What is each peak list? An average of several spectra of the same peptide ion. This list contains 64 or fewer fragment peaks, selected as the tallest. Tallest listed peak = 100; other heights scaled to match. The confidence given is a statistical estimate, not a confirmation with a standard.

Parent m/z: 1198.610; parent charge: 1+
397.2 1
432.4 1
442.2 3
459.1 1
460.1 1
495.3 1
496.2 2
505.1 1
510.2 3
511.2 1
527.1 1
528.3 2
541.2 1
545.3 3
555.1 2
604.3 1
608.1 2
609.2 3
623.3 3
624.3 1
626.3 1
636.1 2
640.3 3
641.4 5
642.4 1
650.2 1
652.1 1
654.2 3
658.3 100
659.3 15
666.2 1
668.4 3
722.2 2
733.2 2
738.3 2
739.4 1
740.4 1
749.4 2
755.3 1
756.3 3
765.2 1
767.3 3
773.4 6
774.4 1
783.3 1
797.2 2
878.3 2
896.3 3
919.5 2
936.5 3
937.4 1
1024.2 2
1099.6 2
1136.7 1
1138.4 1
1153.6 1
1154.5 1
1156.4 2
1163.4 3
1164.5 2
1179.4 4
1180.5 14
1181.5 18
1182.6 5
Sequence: VYYDLLEQR
Reliability: secure
Mods: none
Molecular formula: C55H83N13O17
Monoisotopic mass: 1197.6030 Da
Protein's organism: Escherichia coli
Order not fixed by the main ion series: V1-D4, L5-R9
Interpreted peaks:
397.2 1 ?
432.4 1 ?
442.2 3 ?
459.1 1 ?
460.1 1 ?
495.3 1 ?
496.2 2 ?
505.1 1 ?
510.2 3 ?
511.2 1 ?
527.1 1 ?
528.3 2 ?
541.2 1 ?
545.3 3 ?
555.1 2 ?
604.3 1 ?
608.1 2 ?
609.2 3 ?
623.3 3 ?
624.3 1 ?
626.3 1 ?
636.1 2 ?
640.3 3 ?
641.4 5 ?
642.4 1 ?
650.2 1 ?
652.1 1 ?
654.2 3 ?
658.3 100 y5
659.3 15 y5 13C
666.2 1 ?
668.4 3 ?
722.2 2 ?
733.2 2 ?
738.3 2 ?
739.4 1 ?
740.4 1 ?
749.4 2 ?
755.3 1 ?
756.3 3 ?
765.2 1 ?
767.3 3 ?
773.4 6 ?
774.4 1 ?
783.3 1 ?
797.2 2 ?
878.3 2 ?
896.3 3 ?
919.5 2 ?
936.5 3 ?
937.4 1 ?
1024.2 2 ?
1099.6 2 ?
1136.7 1 ?
1138.4 1 ?
1153.6 1 ?
1154.5 1 ?
1156.4 2 ?
1163.4 3 ?
1164.5 2 ?
1179.4 4 ?
1180.5 14 p-H2O
1181.5 18 p-NH3
1182.6 5 ?

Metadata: The origin of the sample is Escherichia coli. MS/MS fragmentation: CID. Fragment masses are of low resolution, good to about 0.5 m/z.